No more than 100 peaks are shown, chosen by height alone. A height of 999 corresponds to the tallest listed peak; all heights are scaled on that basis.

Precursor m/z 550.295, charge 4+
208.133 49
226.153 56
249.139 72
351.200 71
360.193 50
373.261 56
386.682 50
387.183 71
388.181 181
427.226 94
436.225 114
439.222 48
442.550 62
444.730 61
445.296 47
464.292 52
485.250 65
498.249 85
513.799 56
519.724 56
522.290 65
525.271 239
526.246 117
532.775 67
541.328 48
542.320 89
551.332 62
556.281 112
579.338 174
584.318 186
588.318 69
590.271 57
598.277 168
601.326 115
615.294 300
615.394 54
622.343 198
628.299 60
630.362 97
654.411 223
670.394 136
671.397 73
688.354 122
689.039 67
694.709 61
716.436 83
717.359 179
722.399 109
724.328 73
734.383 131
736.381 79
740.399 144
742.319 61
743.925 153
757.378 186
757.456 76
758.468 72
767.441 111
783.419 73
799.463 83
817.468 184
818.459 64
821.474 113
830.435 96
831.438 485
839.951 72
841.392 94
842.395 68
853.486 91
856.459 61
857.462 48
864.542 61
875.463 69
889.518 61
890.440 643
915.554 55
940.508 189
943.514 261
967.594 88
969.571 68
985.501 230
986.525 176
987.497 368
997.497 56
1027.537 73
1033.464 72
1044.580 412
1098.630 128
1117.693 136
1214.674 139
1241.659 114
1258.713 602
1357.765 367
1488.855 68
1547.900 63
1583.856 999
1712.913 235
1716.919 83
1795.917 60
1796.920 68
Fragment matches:
601.326	y5
1044.580	y9
579.338	y10 2+
1258.713	y11
1357.765	y12
743.925	y13 2+
1583.856	y14
1712.913	y15
615.294	b5
841.392	b7
740.399	y6-NH3
853.486	y7-NH3
940.508	y8-NH3
1027.537	y9-NH3
1241.659	y11-NH3
670.394	y12-H2O 2+
783.419	y14-H2O 2+
598.277	b5-NH3
842.395	b7 13C
First choice: VEEKEPEVTISSIRPISER
Chance of being right: 0.90
Not ruled out: none
Molecular formula: C94H160N26O34
Monoisotopic mass: 2197.1590 Da
Matched intensity: 34%
Bond coverage: 8 of 18
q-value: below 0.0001
From protein: ADP-ribosylation factor GTPase-activating protein 2 (ARFGAP2, Q8N6H7)
Position in protein: 384-402
Species: Homo sapiens
Order not fixed by the main ion series: V1-K4, S11-R14, P15-R19

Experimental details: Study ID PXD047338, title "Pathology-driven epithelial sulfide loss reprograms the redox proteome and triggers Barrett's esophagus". Taxonomy: Homo sapiens. Recorded for this sample: material: esophageal biopsy. Proteins were cut into peptides with trypsin. Mass spectrometer: timsTOF Pro 2.